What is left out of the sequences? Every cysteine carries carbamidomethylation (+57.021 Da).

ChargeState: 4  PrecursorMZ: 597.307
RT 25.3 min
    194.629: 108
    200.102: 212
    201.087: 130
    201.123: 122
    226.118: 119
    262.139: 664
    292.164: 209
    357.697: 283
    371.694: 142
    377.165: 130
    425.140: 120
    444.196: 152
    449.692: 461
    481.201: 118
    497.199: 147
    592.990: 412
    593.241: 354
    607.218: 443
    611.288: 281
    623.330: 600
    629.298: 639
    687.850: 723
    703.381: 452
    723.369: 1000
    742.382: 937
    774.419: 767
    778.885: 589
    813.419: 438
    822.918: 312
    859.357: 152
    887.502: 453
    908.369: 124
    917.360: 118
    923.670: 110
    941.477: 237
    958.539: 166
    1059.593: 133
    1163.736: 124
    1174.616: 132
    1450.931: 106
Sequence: ARQEGSIAQAEADTAIASANQKR
Conf.: almost certain, 99%
Close rivals: nothing close
Modified residues: none
Formula: C96H164N34O37
Monoisotopic mass: 2385.1997 Da
Intensity explained: 66%
Bond coverage: 12 of 22
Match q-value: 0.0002
Source protein: Spfh domain/band 7 family protein, putative (MSMEG_1517, A0QSL1)
Protein positions: 218-240
Species: Mycolicibacterium smegmatis
Measured neutral mass: 2385.199 Da
Residues the ladder does not order: A1-S6, S18-R23
What each peak is: 200.102 int(AQ), 201.087 int(AE), 201.123 int(SI), 371.694 b7++, 611.288 b6-H2O, 623.330 y12++, 629.298 b6, 687.850 y13++, 703.381 y6, 723.369 y14++, 742.382 b7, 774.419 y7, 778.885 y15-NH3++, 813.419 b8, 822.918 y16++, 887.502 y8, 941.477 b9, 958.539 y9, 1059.593 y10, 1174.616 y11

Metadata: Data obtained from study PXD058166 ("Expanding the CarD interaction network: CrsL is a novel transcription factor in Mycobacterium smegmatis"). Species: Mycolicibacterium smegmatis. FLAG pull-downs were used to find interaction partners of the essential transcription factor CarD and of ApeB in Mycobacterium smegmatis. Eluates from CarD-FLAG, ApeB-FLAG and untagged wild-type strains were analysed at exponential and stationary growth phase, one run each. Anti-FLAG M2 resin immunoprecipitation from lysates, elution with 3x FLAG peptide, tryptic digestion; nanoLC on Acclaim PepMap100 50 cm column coupled to Orbitrap Fusion Lumos, label-free. Recorded for this sample: material: cells; genotype: wild type (untagged); time: stationary phase (24 h); medium: Middlebrook 7H9 with 0.2% glycerol and 0.05% Tween 80; extract: anti-FLAG immunoprecipitation eluate. The enzyme used for digestion was trypsin. Acquisition details: instrument Orbitrap Fusion Lumos, fragmentation HCD.